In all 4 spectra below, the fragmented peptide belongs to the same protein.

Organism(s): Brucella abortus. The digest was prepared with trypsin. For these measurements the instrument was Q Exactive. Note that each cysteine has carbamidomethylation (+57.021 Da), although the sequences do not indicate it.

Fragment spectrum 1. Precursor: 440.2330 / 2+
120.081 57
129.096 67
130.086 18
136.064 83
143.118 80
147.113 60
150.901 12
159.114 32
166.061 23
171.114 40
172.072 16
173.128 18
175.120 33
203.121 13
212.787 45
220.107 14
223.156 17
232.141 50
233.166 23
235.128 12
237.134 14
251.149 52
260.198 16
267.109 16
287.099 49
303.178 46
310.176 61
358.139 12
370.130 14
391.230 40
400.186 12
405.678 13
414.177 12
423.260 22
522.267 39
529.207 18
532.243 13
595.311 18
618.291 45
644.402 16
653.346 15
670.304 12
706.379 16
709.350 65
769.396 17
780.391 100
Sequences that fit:
#1 VANGDIYK (99%)
Fragment assignments: y1 +K (147.113); y2 +Y (310.176); y3 +I (423.260); y5 +GD (595.311); y6 +N (709.350); y7 +A (780.391); b2 +VA (171.114); y1-NH3 (130.086); a2 (143.118); int. NGD (287.099); int. ANGD (358.139); int. NGDI (400.186)

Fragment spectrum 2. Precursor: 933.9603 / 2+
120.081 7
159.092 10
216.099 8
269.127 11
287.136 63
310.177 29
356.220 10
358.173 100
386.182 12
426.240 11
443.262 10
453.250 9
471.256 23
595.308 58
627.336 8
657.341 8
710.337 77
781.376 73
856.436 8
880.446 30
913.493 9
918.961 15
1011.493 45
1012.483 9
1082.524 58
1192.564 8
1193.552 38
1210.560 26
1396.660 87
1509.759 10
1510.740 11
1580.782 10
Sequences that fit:
#1 ASQAIWQAMVAN[+0.9840]GDIYK (99%)
Fragment assignments: y2 +YK (310.177); y5 +GDI (595.308); y6 +N[+0.9840] (710.337); y7 +A (781.376); y8 +V (880.446); y9 +M (1011.493); y10 +A (1082.524); y12 +WQ (1396.660); y13 +I (1509.759); y14 +A (1580.782); b3 +ASQ (287.136); b4 +A (358.173); b5 +I (471.256); b6 +W (657.341); b8 +QA (856.436); y11-H2O (1192.564); y11-NH3 (1193.552); b3-H2O (269.127); b5-H2O (453.250); a5 (443.262); int. SQ (216.099); int. WQA (386.182); imm(W) (159.092)

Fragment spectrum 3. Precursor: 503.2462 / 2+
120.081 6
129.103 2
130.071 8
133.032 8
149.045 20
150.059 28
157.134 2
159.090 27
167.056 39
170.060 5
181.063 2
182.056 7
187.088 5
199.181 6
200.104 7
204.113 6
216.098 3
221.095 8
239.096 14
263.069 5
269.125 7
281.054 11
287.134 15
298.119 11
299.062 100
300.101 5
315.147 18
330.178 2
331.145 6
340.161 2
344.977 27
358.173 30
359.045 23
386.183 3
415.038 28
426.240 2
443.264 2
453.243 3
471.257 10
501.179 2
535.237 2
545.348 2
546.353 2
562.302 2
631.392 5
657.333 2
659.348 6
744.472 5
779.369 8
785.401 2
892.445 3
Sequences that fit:
#1 ASQAIWQAM (99%)
Fragment assignments: y1 +M (150.059); y2 +A (221.095); y4 +WQ (535.237); b3 +ASQ (287.134); b4 +A (358.173); b5 +I (471.257); b6 +W (657.333); b7 +Q (785.401); y3-H2O (331.145); b3-H2O (269.125); b4-H2O (340.161); b5-H2O (453.243); a4 (330.178); a5 (443.264); int. WQA (386.183); imm(W) (159.090)

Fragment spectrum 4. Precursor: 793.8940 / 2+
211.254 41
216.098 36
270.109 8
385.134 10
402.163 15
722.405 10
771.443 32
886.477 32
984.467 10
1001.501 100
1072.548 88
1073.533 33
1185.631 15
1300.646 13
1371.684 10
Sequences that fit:
#1 TNADLAN[+0.9840]DLGNLAQR (98%)
Fragment assignments: y7 (771.443); y8 +D (886.477); y9 +N[+0.9840] (1001.501); y10 +A (1072.548); y11 +L (1185.631); y12 +D (1300.646); y13 +A (1371.684); b2 +TN (216.098); b4 +AD (402.163); y9-NH3 (984.467); b3-NH3 (270.109); b4-NH3 (385.134)

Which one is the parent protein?
Methionine--tRNA ligase (metG, Q57DD3).

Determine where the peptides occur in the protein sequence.
ASQAIWQAM (104-112), ASQAIWQAMVANGDIYK (104-120), VANGDIYK (113-120), TNADLANDLGNLAQR (348-362).

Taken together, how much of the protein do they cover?
The sequence coverage is 32 of 515 residues, equal to 6%.